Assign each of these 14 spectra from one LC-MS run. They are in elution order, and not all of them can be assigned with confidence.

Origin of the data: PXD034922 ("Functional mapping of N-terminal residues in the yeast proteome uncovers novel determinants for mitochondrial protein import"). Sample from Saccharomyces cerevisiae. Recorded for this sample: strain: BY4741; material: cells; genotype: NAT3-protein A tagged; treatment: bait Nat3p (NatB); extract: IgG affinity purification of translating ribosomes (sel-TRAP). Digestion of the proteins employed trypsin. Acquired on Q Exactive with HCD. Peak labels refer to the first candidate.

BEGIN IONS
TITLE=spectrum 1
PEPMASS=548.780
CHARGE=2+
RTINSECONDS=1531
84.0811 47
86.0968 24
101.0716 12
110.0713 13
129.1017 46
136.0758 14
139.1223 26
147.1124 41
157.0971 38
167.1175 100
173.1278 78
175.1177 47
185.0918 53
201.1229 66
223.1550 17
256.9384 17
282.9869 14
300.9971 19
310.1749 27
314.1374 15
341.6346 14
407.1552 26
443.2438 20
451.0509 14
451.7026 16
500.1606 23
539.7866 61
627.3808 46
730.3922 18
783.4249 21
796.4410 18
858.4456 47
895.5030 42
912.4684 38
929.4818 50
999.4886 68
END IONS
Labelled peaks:
y1 +K	147.1124
y2 +Y	310.1749
y7	783.4249
y8 +E	912.4684
y9 +S	999.4886
b2 +PS	185.0918
b3 +E	314.1374
y1-H2O	129.1017
a2	157.0971
immonium K-NH3	84.0811
immonium L/I	86.0968
immonium Y	136.0758
Assignment: PSESSVSIYK - secure, 99%
Molecular formula: C48H77N11O18
Taxon: Saccharomyces cerevisiae

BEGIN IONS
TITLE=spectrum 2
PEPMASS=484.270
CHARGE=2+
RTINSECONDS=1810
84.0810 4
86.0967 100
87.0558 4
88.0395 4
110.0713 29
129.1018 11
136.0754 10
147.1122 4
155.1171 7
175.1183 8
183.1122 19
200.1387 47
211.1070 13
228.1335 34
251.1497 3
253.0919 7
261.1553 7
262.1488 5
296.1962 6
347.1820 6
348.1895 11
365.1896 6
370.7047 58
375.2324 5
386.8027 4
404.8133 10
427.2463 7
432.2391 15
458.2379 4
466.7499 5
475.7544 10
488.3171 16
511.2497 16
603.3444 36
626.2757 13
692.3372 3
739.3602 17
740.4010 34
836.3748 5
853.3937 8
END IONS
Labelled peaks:
y1 +R	175.1183
y2 +S	262.1488
y3 +I	375.2324
y4 +L	488.3171
y5 +D	603.3444
y6 +H	740.4010
y6(2+)	370.7047
y7(2+) +L	427.2463
b2 +NL	228.1335
b3 +H	365.1896
b2-NH3	211.1070
b3-H2O	347.1820
a1	87.0558
a2	200.1387
precursor-NH3(2+)	475.7544
int. LH	251.1497
int. HD	253.0919
immonium L/I	86.0967
immonium D	88.0395
immonium H	110.0713
Assignment: NLHDLISR - secure, 99%
Molecular formula: C41H70N14O13
Taxon: Saccharomyces cerevisiae

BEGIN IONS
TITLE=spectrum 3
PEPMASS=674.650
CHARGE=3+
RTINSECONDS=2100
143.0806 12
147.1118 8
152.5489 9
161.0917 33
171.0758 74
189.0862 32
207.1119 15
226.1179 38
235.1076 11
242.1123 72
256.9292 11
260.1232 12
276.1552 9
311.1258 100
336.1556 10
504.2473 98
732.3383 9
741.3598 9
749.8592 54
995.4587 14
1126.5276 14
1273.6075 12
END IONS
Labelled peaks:
y1 +K	147.1118
y2 +E	276.1552
y4 +PM	504.2473
y10	1126.5276
y11 +F	1273.6075
y13(2+) +PQ	749.8592
b2 +ST	189.0862
b3 +A	260.1232
b2-H2O	171.0758
b3-H2O	242.1123
a2	161.0917
int. AY-CO	207.1119
int. PQ	226.1179
int. AY	235.1076
int. TAY	336.1556
Assignment: STAYTPQFGQNHSVPMEK - probable, 90%
Molecular formula: C88H132N24O29S
Taxon: Saccharomyces cerevisiae

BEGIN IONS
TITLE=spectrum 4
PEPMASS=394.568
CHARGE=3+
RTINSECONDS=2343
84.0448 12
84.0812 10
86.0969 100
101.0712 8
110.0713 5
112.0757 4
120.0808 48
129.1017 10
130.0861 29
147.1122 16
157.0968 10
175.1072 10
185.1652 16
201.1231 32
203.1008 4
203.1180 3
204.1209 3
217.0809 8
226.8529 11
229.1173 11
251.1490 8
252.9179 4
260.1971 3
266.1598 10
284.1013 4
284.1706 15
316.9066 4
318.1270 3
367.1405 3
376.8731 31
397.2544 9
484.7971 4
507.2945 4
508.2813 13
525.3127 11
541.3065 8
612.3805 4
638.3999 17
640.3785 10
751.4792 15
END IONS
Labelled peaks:
y1 +K	147.1122
y2 +H	284.1706
y3 +L	397.2544
y4 +Q	525.3127
y5 +I	638.3999
y6 +L	751.4792
b2 +TT	203.1008
b3 +D	318.1270
y1-H2O	129.1017
y1-NH3	130.0861
y2-H2O	266.1598
y4-NH3	508.2813
a2	175.1072
int. DI-CO	201.1231
int. TD	217.0809
int. DI	229.1173
int. LH	251.1490
immonium Q-NH3	84.0448
immonium K-NH3	84.0812
immonium L/I	86.0969
immonium Q	101.0712
immonium H	110.0713
Assignment: TTDILIQLHK - secure, 99%
Molecular formula: C53H92N14O16
Taxon: Saccharomyces cerevisiae

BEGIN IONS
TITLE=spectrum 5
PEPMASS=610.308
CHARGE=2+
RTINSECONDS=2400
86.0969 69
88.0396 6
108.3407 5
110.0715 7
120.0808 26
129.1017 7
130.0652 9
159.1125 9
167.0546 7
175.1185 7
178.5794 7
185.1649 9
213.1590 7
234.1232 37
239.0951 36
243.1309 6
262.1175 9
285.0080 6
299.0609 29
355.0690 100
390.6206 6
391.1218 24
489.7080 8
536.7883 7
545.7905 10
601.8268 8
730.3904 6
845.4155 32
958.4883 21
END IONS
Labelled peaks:
y1 +R	175.1185
y6	730.3904
y7 +D	845.4155
y8 +I	958.4883
b2 +NF	262.1175
a2	234.1232
immonium L/I	86.0969
immonium D	88.0396
immonium F	120.0808
Assignment: NFIDEQNAIR - probable, 90%
Molecular formula: C52H82N16O18
Taxon: Saccharomyces cerevisiae

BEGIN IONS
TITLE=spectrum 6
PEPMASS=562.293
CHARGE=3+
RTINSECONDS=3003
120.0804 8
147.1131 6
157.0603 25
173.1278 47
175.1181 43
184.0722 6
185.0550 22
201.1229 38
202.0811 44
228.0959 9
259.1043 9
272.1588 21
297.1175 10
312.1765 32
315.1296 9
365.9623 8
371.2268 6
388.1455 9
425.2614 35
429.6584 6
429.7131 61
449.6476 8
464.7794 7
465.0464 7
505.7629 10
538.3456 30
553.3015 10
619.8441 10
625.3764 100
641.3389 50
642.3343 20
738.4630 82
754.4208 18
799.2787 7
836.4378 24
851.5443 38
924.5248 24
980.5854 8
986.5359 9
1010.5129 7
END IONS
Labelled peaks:
y1 +R	175.1181
y2 +H	312.1765
y3 +L	425.2614
y4 +I	538.3456
y5 +S	625.3764
y6 +L	738.4630
y7 +L	851.5443
y8 +E	980.5854
y11(2+) +GSN	619.8441
b2 +SN	202.0811
b3 +G	259.1043
b2-H2O	184.0722
b2-NH3	185.0550
int. LS-CO	173.1278
int. LS	201.1229
int. GSNE	388.1455
Assignment: SNGTSGSNELLSILHR - secure, 99%
Molecular formula: C69H117N23O26
Taxon: Saccharomyces cerevisiae

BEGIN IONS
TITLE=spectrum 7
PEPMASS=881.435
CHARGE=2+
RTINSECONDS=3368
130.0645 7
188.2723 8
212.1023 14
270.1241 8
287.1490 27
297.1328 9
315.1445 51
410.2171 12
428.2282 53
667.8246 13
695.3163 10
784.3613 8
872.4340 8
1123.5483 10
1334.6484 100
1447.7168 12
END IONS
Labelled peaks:
y7	695.3163
y11	1123.5483
y13 +PN	1334.6484
y13(2+)	667.8246
y14 +L	1447.7168
b2 +QW	315.1445
b3 +L	428.2282
b2-H2O	297.1328
b3-H2O	410.2171
a2	287.1490
precursor-H2O(2+)	872.4340
int. PN	212.1023
Assignment: QWLPNLESVSSSTGEK - probable, 90%
Molecular formula: C76H120N20O28
Taxon: Saccharomyces cerevisiae

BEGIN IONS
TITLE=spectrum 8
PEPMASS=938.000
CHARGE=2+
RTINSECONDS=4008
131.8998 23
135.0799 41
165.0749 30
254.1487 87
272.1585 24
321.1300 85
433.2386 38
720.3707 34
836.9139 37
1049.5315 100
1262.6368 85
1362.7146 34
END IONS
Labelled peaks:
y5	433.2386
y8 +GMV	720.3707
y11 +SEL	1049.5315
y13 +NV	1262.6368
b3 +GTI	272.1585
b3-H2O	254.1487
Assignment: GTIIEVNVSELGMVTAGGK - probable, 90%
Molecular formula: C80H139N21O28S
Taxon: Saccharomyces cerevisiae

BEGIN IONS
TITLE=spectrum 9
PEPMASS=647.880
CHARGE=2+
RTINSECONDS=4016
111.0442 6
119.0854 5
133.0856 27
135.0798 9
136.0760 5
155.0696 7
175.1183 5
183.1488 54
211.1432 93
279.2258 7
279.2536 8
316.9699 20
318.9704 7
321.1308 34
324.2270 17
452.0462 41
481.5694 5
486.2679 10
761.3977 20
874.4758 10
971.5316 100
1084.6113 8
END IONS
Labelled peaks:
y1 +R	175.1183
y6	761.3977
y7 +L	874.4758
y8 +P	971.5316
y8(2+)	486.2679
y9 +L	1084.6113
b2 +LP	211.1432
b3 +L	324.2270
a2	183.1488
Assignment: LPLPLIVEMNR - secure, 99%
Molecular formula: C59H103N15O15S
Taxon: Saccharomyces cerevisiae

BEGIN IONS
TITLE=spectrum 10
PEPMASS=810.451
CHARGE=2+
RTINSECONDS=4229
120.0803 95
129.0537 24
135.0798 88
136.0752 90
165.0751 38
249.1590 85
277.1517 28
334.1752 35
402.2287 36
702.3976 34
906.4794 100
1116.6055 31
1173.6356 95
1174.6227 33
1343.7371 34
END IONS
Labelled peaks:
y6	702.3976
y8 +GF	906.4794
y10 +PL	1116.6055
y11 +G	1173.6356
y13 +GL	1343.7371
b2 +YI	277.1517
b3 +G	334.1752
a2	249.1590
immonium F	120.0803
immonium Y	136.0752
Assignment: YIGLGPLGFVNNSLR - probable, 90%
Molecular formula: C75H118N20O20
Taxon: Saccharomyces cerevisiae

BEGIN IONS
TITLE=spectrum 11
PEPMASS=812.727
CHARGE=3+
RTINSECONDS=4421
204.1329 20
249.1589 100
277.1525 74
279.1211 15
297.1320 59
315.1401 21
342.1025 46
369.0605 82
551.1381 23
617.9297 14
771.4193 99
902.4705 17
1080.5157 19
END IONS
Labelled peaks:
y2 +GK	204.1329
y7	771.4193
b2 +YL	277.1525
a2	249.1589
Assignment: YLLEDDEWKNDIMPEILDGK - uncertain, 60%

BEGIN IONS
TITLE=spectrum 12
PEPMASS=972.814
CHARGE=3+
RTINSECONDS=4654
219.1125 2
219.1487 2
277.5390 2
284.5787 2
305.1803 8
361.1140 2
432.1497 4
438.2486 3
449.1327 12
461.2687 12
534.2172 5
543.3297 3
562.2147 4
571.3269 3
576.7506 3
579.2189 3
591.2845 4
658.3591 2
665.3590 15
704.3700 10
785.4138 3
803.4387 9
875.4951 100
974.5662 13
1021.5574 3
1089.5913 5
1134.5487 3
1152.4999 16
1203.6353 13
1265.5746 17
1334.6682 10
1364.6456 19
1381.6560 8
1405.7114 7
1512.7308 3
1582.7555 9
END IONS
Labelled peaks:
y3 +SAK	305.1803
y5 +GV	461.2687
y7 +GF	665.3590
y9 +PL	875.4951
y9(2+)	438.2486
y10 +V	974.5662
y11 +D	1089.5913
y12 +N	1203.6353
y13 +M	1334.6682
y14 +A	1405.7114
b4	449.1327
b5 +I	562.2147
b11	1152.4999
b11(2+)	576.7506
b12 +I	1265.5746
b13 +V	1364.6456
b15 +FA	1582.7555
a5	534.2172
int. FA	219.1125
int. MND	361.1140
int. AMND	432.1497
int. PEHAGV	591.2845
Assignment: MSDDIPEHAGVIVFAMNDVPLGFGVSAK - secure, 99%
Molecular formula: C130H202N32O40S2
Taxon: Saccharomyces cerevisiae

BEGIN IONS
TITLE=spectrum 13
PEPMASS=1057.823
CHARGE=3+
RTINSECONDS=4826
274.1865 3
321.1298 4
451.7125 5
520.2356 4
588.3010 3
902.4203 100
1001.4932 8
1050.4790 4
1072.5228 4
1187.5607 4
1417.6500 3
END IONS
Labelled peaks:
y2 +VR	274.1865
y8	902.4203
y8(2+)	451.7125
y9 +V	1001.4932
y10 +A	1072.5228
y11 +D	1187.5607
y13 +TE	1417.6500
b5	520.2356
b10	1050.4790
Assignment: GSDFITNTVDPYIVMTTEDAVPGTDEEVR - probable, 90%
Molecular formula: C136H211N33O52S
Taxon: Saccharomyces cerevisiae

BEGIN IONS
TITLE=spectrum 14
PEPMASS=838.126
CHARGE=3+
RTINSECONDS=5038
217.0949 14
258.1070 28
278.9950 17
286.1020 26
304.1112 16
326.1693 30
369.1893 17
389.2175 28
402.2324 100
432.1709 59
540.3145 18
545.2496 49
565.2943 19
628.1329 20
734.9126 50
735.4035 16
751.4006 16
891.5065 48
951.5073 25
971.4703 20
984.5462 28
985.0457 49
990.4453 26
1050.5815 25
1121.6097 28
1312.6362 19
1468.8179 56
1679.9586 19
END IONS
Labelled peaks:
y4	402.2324
y5 +Y	565.2943
y7 +SV	751.4006
y9 +LS	951.5073
y10 +V	1050.5815
y11 +A	1121.6097
y14 +PLH	1468.8179
y14(2+)	734.9126
y17(2+) +SLL	891.5065
y18(2+) +W	984.5462
b3 +SSE	304.1112
b4 +Q	432.1709
b5 +L	545.2496
b3-H2O	286.1020
int. EQ	258.1070
y18(2+)+i	985.0457
Assignment: SSEQLWSLLPLHAVLSSVYPASK - probable, 90%
Molecular formula: C116H182N28O34
Taxon: Saccharomyces cerevisiae